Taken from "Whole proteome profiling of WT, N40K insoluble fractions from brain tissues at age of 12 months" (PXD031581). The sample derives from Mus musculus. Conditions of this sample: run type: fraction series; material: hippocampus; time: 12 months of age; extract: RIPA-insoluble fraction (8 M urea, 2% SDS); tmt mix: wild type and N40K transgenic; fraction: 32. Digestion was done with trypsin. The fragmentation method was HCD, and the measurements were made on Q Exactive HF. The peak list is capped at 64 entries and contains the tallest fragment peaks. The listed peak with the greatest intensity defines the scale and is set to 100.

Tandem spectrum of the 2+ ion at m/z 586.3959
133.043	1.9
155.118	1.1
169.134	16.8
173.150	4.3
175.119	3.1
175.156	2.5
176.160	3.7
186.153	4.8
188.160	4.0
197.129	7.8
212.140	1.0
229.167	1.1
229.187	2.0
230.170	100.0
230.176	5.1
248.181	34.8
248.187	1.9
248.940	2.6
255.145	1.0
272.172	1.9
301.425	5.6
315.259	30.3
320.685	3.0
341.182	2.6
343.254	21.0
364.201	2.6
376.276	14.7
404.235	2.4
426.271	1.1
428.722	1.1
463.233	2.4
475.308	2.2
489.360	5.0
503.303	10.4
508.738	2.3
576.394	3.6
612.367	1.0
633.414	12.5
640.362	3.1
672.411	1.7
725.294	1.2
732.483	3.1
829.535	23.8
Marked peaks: [(376.276, "y1+ +K(+229.16)"), (489.360, "y2+ +L"), (576.394, "y3+ +S"), (633.414, "y4+ +G"), (732.483, "y5+ +V"), (829.535, "y6+ +P"), (343.254, "b1+ +(+229.16)-I"), (315.259, "a1+"), (341.182, "int. PVGS"), (230.170, "intact tag")]
Rank 1: (+229.16)-IPVGSLK(+229.16)
Confidence in the match: very high
Modified residues: a TMT 6/10/11-plex tag on the N-terminus and a TMT 6/10/11-plex tag on K7
Monoisotopic mass: 1170.7742 Da
Precursor mass error: +2.6 ppm
Cleavages seen: 6 of 6
Residues the ladder does not order: none